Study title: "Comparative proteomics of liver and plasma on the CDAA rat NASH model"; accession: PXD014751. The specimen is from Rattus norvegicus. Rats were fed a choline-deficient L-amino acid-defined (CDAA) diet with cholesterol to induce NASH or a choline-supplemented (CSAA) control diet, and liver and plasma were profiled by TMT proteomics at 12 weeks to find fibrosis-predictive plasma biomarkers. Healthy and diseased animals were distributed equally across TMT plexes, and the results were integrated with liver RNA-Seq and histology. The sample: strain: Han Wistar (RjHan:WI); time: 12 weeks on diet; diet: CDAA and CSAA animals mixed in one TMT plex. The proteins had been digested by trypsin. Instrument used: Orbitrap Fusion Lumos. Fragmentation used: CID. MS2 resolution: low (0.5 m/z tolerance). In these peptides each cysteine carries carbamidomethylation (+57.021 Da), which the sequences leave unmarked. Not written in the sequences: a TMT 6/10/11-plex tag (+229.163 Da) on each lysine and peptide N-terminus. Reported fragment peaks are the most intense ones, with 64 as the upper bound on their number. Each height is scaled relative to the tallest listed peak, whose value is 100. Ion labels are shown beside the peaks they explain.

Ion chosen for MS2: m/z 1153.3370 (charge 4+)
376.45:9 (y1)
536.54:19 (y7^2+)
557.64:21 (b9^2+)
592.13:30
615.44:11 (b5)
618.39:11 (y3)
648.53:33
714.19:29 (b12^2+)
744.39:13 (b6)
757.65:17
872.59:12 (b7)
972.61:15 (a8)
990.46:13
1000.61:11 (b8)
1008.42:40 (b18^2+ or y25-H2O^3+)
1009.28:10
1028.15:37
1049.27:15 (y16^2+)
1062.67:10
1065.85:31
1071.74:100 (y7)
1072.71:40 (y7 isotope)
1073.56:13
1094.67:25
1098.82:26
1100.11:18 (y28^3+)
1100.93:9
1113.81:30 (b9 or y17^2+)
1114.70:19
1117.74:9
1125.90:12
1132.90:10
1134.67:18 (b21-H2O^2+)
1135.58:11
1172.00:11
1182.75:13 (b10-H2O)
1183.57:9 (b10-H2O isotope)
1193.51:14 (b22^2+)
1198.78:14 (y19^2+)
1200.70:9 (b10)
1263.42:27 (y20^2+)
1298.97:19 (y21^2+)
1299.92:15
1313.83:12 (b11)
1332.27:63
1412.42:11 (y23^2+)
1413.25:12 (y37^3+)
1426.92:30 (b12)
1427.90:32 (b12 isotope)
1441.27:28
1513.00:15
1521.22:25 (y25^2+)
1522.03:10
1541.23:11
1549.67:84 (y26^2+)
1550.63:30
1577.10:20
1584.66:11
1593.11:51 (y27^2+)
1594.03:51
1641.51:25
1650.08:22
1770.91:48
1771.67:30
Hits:
1. GSLGAEQQLSLISGCGNLAEAVEGAMHIQECVPENLELK 99%
Modified residues: only the fixed ones
Elemental formula: C190[13C]8H327N51[15N]2O66S3
Error: -0.9 ppm
Cleavages seen: 20 of 38
Protein match: Lambda-crystallin homolog (Cryl1, Q811X6)
Position in protein: 64-102
Measured neutral mass: 4609.319 Da